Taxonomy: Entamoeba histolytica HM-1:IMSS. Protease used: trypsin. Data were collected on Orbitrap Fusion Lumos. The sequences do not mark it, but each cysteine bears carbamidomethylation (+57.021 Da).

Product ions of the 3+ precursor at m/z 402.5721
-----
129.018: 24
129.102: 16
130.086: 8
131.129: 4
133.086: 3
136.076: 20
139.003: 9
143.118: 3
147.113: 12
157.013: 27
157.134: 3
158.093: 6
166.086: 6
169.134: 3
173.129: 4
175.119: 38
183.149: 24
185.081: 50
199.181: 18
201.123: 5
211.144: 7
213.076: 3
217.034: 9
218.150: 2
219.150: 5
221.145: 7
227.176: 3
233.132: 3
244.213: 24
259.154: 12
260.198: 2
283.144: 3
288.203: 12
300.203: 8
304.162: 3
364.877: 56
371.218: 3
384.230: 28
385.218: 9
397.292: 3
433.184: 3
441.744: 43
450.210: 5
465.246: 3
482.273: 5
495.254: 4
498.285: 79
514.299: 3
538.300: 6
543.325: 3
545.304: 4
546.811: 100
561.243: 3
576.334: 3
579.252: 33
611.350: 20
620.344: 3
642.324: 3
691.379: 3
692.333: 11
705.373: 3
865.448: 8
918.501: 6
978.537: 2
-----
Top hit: IPIDRPPIER
Confidence: near certain
Competing matches: none found
Modifications: none | Molecular formula: C54H92N16O15 | Monoisotopic mass: 1204.6928 Da | Share of listed intensity explained: 52% | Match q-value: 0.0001 | Protein match: Uncharacterized protein (EHI_178970, C4LUW0) | Species: Entamoeba histolytica | Precursor neutral mass: 1204.694 Da
Peak annotations: 175.12 -> y1, 304.16 -> y2, 514.30 -> y4, 611.35 -> y5, 384.23 -> y6++, 441.74 -> y7++, 498.29 -> y8++, 546.81 -> y9++, 364.88 -> y9+++, 211.14 -> b2, 158.09 -> y1-NH3, 865.45 -> y7-NH3, 978.54 -> y8-NH3, 538.30 -> y9-NH3++, 183.15 -> a2, 385.22 -> int IDR, 482.27 -> int PIDR